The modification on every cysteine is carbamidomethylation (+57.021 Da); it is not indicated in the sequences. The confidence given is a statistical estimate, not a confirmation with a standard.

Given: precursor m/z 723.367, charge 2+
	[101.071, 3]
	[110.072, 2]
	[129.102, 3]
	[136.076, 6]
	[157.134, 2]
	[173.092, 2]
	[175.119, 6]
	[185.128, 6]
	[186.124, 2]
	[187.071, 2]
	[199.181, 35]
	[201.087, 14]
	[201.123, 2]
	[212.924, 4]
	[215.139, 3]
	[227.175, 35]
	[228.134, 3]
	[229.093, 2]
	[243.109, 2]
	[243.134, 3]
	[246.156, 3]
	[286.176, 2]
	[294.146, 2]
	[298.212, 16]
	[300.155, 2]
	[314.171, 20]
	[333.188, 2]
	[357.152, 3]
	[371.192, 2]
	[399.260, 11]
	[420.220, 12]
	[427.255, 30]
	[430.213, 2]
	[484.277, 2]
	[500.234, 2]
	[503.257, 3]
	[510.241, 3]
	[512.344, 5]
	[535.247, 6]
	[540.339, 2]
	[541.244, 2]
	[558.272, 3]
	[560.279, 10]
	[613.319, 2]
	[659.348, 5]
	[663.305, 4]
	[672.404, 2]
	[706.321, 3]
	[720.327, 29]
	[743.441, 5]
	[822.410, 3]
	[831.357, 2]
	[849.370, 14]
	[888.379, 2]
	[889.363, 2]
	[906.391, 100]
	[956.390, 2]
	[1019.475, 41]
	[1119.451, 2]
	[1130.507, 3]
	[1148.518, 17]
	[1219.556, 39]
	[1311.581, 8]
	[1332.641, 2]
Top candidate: no confident match
Observed mass: 1444.719 Da

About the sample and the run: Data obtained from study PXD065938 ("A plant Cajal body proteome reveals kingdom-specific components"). The material is from Nicotiana benthamiana. The study isolates plant Cajal bodies from Nicotiana benthamiana leaves by fluorescence-activated nuclei and particle sorting of coilin-GFP-labelled particles and profiles them by label-free proteomics against nuclear input and negative-control samples. TurboID proximity labelling with Cajal body proteins as baits, against free TurboID, complements the isolated proteome. The deposited runs are search-engine peak list partitions, each pooling spectra from all samples of one experiment. Experimental condition: material: leaf; extract: streptavidin-enriched biotinylated proteins; treatment: biotin labelling; method: Q Exactive HF, top7; pooled peak list. Cleaved with trypsin. These are deconvoluted peaks, so an ion of higher charge, the precursor included, can appear at its 1+ m/z.